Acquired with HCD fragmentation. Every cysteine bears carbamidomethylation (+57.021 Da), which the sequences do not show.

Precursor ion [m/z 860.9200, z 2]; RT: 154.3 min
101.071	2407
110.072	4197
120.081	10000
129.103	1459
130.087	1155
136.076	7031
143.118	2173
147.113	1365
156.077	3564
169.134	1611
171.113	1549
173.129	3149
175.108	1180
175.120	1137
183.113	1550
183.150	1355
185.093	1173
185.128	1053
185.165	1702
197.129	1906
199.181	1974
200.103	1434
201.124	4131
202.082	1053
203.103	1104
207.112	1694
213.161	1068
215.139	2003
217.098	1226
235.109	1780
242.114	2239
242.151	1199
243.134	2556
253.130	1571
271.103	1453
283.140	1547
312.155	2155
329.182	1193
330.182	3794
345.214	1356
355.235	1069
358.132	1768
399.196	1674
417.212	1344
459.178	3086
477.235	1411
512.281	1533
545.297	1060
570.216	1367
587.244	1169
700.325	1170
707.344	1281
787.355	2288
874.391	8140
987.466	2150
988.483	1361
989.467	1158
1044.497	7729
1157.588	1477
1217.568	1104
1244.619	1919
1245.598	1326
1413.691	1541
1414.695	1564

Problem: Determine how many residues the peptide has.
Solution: Length: 16 residues.

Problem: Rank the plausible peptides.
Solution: FSLESLGISSLQTSDH
Confidence: 99%
Close rivals: none

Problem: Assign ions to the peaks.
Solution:
y1	156.077
y2	271.103
y3	358.132
y4	459.178
y5	587.244
y6	700.325
y7	787.355
y8	874.391
y9	987.466
y10	1044.497
y11	1157.588
y12	1244.619
b2	235.109
b4	477.235
y5-NH3	570.216
b2-H2O	217.098
b3-H2O	330.182
a2	207.112
internal LG-CO	143.118
internal LG	171.113
internal SL-CO	173.129
internal SL-H2O	183.113
internal SL	201.124
internal LE-CO	215.139
internal LQ	242.151
internal LE	243.134
internal SLQ	329.182
immonium Q	101.071
immonium H	110.072
immonium F	120.081